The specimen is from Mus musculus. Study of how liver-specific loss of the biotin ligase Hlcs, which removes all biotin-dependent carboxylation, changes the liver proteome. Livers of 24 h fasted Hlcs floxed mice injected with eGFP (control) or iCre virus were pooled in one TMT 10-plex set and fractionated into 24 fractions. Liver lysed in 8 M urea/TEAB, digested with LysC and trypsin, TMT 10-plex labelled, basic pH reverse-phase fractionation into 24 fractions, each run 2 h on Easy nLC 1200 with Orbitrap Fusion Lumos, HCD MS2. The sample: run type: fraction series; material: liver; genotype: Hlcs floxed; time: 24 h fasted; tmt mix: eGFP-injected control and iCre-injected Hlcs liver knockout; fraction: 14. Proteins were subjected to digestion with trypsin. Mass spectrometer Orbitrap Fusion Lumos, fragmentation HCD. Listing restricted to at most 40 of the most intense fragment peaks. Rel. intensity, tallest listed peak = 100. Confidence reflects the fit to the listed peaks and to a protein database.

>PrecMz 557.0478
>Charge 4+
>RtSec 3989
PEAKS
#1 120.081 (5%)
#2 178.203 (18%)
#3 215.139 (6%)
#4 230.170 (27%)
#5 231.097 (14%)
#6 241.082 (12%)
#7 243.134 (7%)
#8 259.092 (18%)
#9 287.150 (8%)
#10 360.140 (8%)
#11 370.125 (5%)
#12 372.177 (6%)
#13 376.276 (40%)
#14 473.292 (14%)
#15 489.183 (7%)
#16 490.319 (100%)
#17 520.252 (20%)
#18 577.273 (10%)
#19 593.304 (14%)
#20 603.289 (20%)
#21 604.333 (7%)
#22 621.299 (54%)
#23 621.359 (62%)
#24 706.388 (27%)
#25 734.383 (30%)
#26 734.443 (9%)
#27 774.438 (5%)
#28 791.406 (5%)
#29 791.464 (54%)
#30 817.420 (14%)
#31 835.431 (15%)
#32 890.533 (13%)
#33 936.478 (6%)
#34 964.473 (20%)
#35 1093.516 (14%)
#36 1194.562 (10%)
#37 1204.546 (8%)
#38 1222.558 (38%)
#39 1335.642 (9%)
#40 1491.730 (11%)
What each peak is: 120.08 imm F, 215.14 internal TI, 230.17 tag ion, 231.10 internal ET, 241.08 internal EE-18, 243.13 internal EL, 259.09 internal EE, 287.15 b2-17, 360.14 internal TEE, 372.18 internal EEL, 376.28 y1, 473.29 y2-17, 489.18 internal TEEE, 490.32 y2, 520.25 b4, 593.30 a5, 603.29 b5-18, 604.33 y3-17, 621.30 b5, 621.36 y3, 706.39 a6, 734.38 b6, 734.44 y4, 774.44 y5-17, 791.46 y5, 817.42 b7-18, 835.43 b7, 890.53 y6, 936.48 a8, 964.47 b8, 1093.52 b9, 1194.56 a10, 1204.55 b10-18, 1222.56 b10, 1335.64 b11, 1491.73 b13
Candidates: {"FRSETITEEELVGLMNK(tmt)": "99%"}
Modified residues: a TMT 6/10/11-plex tag on K17
Explained intensity: 95%
Backbone bonds with an ion: 13 of 16